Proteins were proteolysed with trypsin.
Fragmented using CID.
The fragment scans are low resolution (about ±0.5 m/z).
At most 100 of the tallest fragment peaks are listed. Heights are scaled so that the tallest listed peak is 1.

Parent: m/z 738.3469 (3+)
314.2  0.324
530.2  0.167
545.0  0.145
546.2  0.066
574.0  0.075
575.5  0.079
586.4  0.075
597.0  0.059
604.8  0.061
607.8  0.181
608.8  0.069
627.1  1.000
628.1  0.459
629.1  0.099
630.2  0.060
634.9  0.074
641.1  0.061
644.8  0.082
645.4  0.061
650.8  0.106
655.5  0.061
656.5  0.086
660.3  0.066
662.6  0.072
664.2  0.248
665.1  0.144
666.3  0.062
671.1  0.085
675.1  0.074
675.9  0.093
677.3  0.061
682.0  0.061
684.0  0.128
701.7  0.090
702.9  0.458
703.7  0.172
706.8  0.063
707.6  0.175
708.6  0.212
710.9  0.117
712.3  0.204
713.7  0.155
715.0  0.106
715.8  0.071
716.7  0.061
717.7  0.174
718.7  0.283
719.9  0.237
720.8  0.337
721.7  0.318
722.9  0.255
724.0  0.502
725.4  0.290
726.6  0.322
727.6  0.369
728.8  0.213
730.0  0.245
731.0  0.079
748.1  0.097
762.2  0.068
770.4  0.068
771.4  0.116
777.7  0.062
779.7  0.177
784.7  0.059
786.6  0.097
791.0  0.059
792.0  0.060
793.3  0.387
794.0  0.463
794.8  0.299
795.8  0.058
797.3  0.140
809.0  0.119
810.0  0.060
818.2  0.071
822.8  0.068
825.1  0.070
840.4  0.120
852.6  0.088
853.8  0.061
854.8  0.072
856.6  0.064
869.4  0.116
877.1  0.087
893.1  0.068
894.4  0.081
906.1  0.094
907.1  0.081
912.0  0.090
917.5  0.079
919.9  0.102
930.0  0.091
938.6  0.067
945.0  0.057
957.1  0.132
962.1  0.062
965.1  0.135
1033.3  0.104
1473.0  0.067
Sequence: FNSGC(+57.02)GWPAFYEGLPGAINR
Posterior probability: 0.90
PTMs: carbamidomethylation on C5; Calculated monoisotopic mass: 2212.0160 Da; Precursor error: +1.3 ppm; Share of listed intensity explained: 21%; Bond coverage: 5 of 19; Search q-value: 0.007; Stretches of unproven order: N2-W7, P8-E12, G13-L14, G16-R20
Ion assignments:
314.2	y6 2+
530.2	y5
627.1	y6
628.1	y6 iso1
702.9	y13 2+
794.0	b14 2+
797.3	y8
1033.3	y19 2+